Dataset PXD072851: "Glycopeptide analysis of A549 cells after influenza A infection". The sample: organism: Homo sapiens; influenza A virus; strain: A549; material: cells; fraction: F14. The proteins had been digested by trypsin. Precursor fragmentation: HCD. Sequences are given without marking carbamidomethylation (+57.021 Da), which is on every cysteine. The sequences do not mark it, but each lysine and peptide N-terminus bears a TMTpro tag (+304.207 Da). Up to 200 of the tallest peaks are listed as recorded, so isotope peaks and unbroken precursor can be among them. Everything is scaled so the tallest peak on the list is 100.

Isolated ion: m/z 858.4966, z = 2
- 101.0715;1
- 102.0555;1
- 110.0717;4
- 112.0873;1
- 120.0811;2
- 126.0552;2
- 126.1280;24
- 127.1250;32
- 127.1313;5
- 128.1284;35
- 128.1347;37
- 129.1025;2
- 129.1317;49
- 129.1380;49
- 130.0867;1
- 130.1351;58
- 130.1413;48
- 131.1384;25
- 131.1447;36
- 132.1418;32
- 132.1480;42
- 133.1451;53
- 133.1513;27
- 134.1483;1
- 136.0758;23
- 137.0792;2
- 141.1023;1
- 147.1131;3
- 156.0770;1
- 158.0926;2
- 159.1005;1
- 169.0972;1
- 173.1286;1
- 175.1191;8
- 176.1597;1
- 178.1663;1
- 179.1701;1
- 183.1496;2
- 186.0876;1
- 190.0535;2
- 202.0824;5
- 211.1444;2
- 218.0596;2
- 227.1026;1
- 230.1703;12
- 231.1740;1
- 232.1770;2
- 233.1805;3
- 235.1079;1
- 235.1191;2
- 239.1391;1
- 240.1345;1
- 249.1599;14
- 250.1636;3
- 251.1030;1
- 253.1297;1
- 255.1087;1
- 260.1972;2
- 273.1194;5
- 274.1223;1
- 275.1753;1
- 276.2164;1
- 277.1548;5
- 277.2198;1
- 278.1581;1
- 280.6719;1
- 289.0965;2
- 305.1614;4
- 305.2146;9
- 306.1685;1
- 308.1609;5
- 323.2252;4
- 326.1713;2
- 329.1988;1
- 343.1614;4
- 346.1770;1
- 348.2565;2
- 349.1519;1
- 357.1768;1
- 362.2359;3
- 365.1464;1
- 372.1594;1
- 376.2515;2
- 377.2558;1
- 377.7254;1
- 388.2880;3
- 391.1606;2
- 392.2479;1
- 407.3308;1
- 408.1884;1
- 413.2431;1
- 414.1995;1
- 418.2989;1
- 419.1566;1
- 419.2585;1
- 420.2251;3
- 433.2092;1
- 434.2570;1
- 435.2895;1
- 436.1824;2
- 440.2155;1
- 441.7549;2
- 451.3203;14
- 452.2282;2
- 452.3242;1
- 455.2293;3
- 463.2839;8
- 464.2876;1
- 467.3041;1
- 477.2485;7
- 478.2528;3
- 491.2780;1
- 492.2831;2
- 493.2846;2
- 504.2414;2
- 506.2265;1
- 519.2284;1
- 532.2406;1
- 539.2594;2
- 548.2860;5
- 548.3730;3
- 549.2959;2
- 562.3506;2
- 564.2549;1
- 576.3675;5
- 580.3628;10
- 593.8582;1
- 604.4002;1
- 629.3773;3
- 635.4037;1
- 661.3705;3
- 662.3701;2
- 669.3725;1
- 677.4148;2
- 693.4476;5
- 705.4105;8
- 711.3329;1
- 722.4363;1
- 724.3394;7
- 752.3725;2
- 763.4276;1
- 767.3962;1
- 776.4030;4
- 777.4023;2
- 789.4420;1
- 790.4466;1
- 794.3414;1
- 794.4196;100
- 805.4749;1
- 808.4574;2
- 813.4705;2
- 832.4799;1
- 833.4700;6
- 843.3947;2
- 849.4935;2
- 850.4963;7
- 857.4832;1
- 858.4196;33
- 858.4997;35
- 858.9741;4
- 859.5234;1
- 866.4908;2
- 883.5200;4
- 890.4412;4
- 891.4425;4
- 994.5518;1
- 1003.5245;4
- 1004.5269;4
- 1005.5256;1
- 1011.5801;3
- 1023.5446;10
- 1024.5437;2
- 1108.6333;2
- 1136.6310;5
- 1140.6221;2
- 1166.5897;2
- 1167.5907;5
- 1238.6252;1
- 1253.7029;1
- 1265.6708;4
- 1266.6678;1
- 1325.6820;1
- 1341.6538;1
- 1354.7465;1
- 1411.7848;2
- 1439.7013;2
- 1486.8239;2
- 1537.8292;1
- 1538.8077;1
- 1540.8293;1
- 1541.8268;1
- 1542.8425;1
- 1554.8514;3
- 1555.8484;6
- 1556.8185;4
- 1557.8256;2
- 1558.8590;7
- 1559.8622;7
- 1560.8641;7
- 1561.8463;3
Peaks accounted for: y1 +K (451.3203); y2 +E (580.3628); y3 +I (693.4476); y4 +W(+3.99) (883.5200); y5 +Q (1011.5801); y6 +E (1140.6221); y7 +L (1253.7029); y8 +T (1354.7465); b1 +G (362.2359); b2 +T (463.2839); b3 +L (576.3675); b4 +E (705.4105); b5 +Q (833.4700); b6 +W(+3.99) (1023.5446); b7 +I (1136.6310); b8 +E (1265.6708); y2-H2O (562.3506); y4-NH3 (866.4908); y5-NH3 (994.5518); y8-NH3(2+) (669.3725); a2 (435.2895); a3 (548.3730); a4 (677.4148); a5 (805.4749); a7 (1108.6333); prec-H2O(2+) (849.4935); prec(2+) (858.4997); int(W(+3.99)IE) (433.2092); Imm-Q (101.0715); Imm-E (102.0555); cleaved tag (305.2146); tag reporter (126.1280); tag reporter (127.1250); tag reporter (127.1313); tag reporter (128.1284); tag reporter (128.1347); tag reporter (129.1317); tag reporter (129.1380); tag reporter (130.1351); tag reporter (130.1413); tag reporter (131.1384); tag reporter (131.1447); tag reporter (132.1418); tag reporter (132.1480); tag reporter (133.1451); tag reporter (133.1513); tag reporter (134.1483); y1 13C (452.3242); b2 13C (464.2876); b6 13C (1024.5437); b8 13C (1266.6678)
Peptide candidates:
1. GTLEQW(+3.99)IEK (confidence 90%)
Calculated monoisotopic mass: 1714.9751 Da | Intensity explained: 59% | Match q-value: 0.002 | Source protein: Interferon-induced, double-stranded RNA-activated protein kinase (EIF2AK2, P19525) | Organism: Homo sapiens | Stretches of unproven order: none